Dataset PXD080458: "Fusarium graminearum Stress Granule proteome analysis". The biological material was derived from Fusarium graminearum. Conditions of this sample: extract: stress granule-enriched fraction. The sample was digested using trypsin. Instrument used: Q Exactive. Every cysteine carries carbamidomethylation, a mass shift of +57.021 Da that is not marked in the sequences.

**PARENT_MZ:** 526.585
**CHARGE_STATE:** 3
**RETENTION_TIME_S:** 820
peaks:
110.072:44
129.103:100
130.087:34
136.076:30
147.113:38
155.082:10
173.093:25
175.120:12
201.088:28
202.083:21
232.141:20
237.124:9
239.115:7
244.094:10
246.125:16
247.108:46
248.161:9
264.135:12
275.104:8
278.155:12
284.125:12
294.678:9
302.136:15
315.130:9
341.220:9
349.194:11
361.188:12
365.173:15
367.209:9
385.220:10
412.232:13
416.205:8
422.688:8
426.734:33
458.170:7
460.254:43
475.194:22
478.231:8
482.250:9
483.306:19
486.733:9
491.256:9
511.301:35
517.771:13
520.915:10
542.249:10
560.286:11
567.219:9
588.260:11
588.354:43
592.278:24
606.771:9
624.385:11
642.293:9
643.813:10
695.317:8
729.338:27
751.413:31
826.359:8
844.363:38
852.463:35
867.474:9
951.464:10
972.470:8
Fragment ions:
147.11,y1
278.16,y2
349.19,y3
478.23,y4
592.28,y5
729.34,y6
365.17,y6 2+
844.36,y7
422.69,y7 2+
486.73,y8 2+
643.81,y11 2+
129.10,y1-H2O
130.09,y1-NH3
826.36,y7-H2O
275.10,b2-NH3
475.19,b4-H2O
416.21,b7-H2O 2+
542.25,b9-NH3 2+
606.77,b10-NH3 2+
642.29,b11-NH3 2+
264.14,a2
520.92,p-NH3 3+
315.13,internal-NEA
110.07,imm H
136.08,imm Y
What it could be: {"QYSNIKDHNEAMK": "high"}
Molecular formula: C66H104N20O23S; Theoretical neutral mass: 1576.7304 Da; Matched intensity: 44%; Bonds covered: 9 of 12; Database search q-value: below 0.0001; Source protein: Uncharacterized protein (FUG_LOCUS421355, A0A2H3HCL8); Taxon: Gibberella zeae
Looks chimeric with: RPASVINESHVHTK, 3+, precursor 525.62. Ions: y2 248.16, y3 385.22, b4 412.23, b5 511.30, b6 624.39, b8 867.47, y8 951.46